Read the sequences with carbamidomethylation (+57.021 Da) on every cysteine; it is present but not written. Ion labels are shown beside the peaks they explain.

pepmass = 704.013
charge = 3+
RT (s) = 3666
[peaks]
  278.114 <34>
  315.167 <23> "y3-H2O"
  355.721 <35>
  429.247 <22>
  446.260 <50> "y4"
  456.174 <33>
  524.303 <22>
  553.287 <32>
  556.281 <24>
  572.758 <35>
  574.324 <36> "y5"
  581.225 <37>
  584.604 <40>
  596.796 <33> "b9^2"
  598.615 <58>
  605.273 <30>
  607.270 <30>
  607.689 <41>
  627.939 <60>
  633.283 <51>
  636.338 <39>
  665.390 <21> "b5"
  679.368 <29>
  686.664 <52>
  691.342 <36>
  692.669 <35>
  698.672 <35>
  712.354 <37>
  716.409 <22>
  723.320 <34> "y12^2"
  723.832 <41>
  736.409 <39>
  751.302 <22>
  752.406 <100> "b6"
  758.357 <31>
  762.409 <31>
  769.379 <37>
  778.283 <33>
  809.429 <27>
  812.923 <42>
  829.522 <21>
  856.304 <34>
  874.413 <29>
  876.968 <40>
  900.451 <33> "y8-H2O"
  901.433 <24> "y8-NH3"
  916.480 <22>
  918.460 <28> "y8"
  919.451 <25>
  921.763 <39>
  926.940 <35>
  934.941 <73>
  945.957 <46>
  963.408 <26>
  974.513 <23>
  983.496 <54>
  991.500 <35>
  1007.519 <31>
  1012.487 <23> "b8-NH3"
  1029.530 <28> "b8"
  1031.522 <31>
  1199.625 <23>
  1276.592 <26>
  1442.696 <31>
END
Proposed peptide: RFTFLSYNYQTDQIEGK (0.90)
Elemental formula: C96H140N24O30; Theoretical neutral mass: 2109.0167 Da; Intensity explained: 19%; Bonds covered: 6 of 16; Protein: DUF4139 domain-containing protein (EDS130_LOCUS27843, A0A814ZUD3); Measured neutral mass: 2109.017 Da; Residues the ladder does not order: R1-L5, Y7-N8, Q10-D12, I14-K17

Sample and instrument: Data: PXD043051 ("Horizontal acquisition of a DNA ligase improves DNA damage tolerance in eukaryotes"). Derived from Adineta vaga. Sample details: material: whole animal soluble protein extract. Protease for the digest: trypsin. The data come from timsTOF Pro.